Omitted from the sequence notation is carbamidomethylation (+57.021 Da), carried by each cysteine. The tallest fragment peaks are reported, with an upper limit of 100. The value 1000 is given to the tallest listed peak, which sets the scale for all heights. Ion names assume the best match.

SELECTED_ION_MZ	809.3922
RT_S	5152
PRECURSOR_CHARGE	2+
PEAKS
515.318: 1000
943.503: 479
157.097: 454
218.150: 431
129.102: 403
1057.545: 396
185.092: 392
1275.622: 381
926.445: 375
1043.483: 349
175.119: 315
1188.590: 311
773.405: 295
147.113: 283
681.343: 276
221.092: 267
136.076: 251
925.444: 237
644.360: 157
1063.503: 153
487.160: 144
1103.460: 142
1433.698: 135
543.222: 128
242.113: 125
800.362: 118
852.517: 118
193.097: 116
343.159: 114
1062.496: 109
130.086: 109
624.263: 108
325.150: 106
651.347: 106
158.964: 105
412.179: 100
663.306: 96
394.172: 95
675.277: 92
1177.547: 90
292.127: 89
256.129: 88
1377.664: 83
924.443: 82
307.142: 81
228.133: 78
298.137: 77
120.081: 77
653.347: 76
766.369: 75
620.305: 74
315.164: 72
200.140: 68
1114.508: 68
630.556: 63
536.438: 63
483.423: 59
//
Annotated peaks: 129.102: y1-H2O; 130.086: y1-NH3; 147.113: y1; 157.097: a2; 185.092: b2; 200.140: y2-H2O; 218.150: y2; 242.113: b3; 256.129: internal PGT; 315.164: a4; 325.150: b4-H2O; 343.159: b4; 412.179: b5-H2O; 515.318: y5; 543.222: b6-H2O; 644.360: y6; 675.277: b7; 773.405: y7; 943.503: y9; 1057.545: y10; 1103.460: b11; 1188.590: y11; 1275.622: y12; 1433.698: y14
Likeliest peptide: SPGTSMNGLEEPSIAK [confident, 99%]
Modified residues: none; Elemental formula: C67H112N18O26S; Precursor error: -1.1 ppm; Matched intensity: 58%; Cleavages seen: 11 of 15; Organism: Mus musculus; Precursor neutral mass: 1616.770 Da; Order taken from the database: S1-P2, G8-L9, P12-I14

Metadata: The sample was obtained from Mus musculus. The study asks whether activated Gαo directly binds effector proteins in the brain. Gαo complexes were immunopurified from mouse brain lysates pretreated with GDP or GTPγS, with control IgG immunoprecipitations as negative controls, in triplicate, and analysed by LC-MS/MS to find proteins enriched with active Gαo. Experimental condition: material: whole brain lysate immunoprecipitate; treatment: control IgG IP; extract: gel plug in-gel tryptic digest. Digestion of the proteins employed trypsin. Instrument: Q Exactive Plus, HCD.